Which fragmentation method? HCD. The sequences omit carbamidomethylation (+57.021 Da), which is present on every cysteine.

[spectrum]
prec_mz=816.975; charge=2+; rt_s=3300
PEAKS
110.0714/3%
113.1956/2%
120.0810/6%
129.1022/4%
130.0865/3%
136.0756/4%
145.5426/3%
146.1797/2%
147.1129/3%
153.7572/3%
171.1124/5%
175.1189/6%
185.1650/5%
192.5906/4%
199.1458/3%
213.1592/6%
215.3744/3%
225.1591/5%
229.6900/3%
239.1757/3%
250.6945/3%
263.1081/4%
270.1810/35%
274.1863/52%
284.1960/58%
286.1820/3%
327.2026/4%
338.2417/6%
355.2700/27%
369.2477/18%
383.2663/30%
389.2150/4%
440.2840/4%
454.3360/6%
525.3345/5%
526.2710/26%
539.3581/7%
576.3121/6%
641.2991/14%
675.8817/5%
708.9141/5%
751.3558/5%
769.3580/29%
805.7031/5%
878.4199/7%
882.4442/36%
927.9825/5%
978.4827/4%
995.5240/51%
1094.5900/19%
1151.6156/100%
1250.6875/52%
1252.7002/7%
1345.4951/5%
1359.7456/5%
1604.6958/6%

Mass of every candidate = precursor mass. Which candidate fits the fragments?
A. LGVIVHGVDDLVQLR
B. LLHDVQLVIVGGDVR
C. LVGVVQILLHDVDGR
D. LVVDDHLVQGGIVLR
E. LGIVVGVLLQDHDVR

LGIVVGVLLQDHDVR, labeled E. Count the b and y ions that match: 7 for A, 4 for B, 4 for C, 2 for D and 17 for E.

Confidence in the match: secure
Interpreted peaks:
- 175.1189: y1
- 274.1863: y2
- 389.2150: y3
- 526.2710: y4
- 641.2991: y5
- 769.3580: y6
- 882.4442: y7
- 995.5240: y8
- 1094.5900: y9
- 1151.6156: y10
- 576.3121: y10++
- 1250.6875: y11
- 171.1124: b2
- 284.1960: b3
- 383.2663: b4
- 539.3581: b6
- 1359.7456: b13
- 751.3558: y6-H2O
- 978.4827: y8-NH3
- 355.2700: a4
- 185.1650: int(IV-CO)
- 199.1458: int(VV)
- 213.1592: int(IV)
- 270.1810: int(GIV)
- 369.2477: int(GIVV)
- 110.0714: immonium H